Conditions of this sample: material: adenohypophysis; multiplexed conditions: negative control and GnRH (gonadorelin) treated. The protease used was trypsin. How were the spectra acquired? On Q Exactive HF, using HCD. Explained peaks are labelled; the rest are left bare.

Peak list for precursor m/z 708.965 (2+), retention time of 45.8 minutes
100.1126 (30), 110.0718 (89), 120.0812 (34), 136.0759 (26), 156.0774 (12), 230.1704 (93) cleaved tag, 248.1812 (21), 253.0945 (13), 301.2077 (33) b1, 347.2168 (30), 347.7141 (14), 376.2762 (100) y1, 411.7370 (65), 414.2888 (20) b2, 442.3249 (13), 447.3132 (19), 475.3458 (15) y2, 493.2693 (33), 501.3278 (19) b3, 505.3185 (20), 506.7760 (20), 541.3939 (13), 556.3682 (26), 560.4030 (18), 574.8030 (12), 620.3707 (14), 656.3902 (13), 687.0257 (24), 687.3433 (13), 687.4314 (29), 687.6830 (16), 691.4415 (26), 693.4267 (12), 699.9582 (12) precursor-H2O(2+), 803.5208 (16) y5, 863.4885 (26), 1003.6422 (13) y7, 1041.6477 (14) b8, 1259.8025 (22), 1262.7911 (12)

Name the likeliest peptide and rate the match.
[+229.1629]-ALSINTLVK[+229.1629] (secure)

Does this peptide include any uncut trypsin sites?
Missed sites: 0.